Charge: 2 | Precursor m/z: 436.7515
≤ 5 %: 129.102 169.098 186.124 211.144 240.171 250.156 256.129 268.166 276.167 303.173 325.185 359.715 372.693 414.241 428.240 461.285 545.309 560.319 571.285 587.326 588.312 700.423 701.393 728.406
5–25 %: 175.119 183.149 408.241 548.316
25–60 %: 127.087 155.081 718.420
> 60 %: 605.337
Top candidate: GPIGSK[Carbamidomethyl]TR
Reliability: 90%
PTMs: carbamidomethylation on K6
Monoisotopic mass: 871.4876 Da
Precursor error: +1.0 ppm
Share of listed intensity explained: 94%
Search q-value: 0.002
Stretches of unproven order: none
What each peak is: 127.087 = a2; 155.081 = b2; 175.119 = y1; 183.149 = internal PI-CO; 211.144 = internal PI; 240.171 = a3; 250.156 = b3-H2O; 268.166 = b3; 276.167 = y2; 303.173 = y5²⁺; 325.185 = b4; 359.715 = y6²⁺; 408.241 = y7²⁺; 428.240 = prec-NH3²⁺; 461.285 = y3; 548.316 = y4; 587.326 = y5-H2O; 588.312 = y5-NH3; 605.337 = y5; 701.393 = y6-NH3; 718.420 = y6

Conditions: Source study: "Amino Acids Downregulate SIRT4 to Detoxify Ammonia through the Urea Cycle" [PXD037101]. The material is from Mus musculus. Experimental condition: material: liver; extract: carbamyl-lysine peptide immunoenrichment. The digesting enzyme was trypsin. Measured on Orbitrap Fusion Lumos (HCD).